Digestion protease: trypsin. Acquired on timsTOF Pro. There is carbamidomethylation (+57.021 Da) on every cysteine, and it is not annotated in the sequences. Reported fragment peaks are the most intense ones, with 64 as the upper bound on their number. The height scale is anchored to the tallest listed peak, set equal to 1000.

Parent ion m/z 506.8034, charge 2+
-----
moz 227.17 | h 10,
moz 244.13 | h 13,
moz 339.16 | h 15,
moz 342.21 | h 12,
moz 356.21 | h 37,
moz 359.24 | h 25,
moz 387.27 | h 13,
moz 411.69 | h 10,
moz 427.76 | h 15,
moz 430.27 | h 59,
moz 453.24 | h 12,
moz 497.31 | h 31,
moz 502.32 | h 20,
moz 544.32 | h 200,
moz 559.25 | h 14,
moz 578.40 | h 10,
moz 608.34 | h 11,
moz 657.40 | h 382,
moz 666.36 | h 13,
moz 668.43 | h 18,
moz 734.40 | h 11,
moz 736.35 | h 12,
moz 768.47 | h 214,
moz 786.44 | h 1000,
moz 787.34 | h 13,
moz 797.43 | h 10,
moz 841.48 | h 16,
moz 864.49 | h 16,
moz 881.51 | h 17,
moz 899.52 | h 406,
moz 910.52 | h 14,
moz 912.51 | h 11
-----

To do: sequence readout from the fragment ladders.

Precursor (2+) at m/z 506.8034: neutral mass 1011.592 Da.

Start at 19.018 (water plus a proton) and follow the y series from the C-terminus:
y(n) 359.24: +340.22 = an unread stretch
y(n) 430.27: +71.03 = A
y(n) 544.32: +114.05 = N
y(n) 657.40: +113.08 = L/I
y(n) 786.44: +129.04 = E
y(n) 899.52: +113.08 = L/I
MH+ exceeds the last y ion by 113.08, corresponding to L/I

b-ion ladder, read starting at the N-terminus, from a single proton (1.007):
b2 227.17: +226.16 = a mass that would fit L/I + L/I
b3 356.21: +129.04 = E

So far the sequence reads LLELNA(340.22 Da), with masses in place of the unread parts. Read L as L or I.

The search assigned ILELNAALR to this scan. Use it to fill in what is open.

ALR weighs 340.222, for the gap of 340.22.
The whole peptide comes to 1011.608 Da, against 1011.592 measured.

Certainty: 99%
Identified fragments: 227.17 is b2; 342.21 is y3-17; 356.21 is b3; 359.24 is y3; 430.27 is y4; 544.32 is y5; 657.40 is y6; 786.44 is y7; 881.51 is y8-18; 899.52 is y8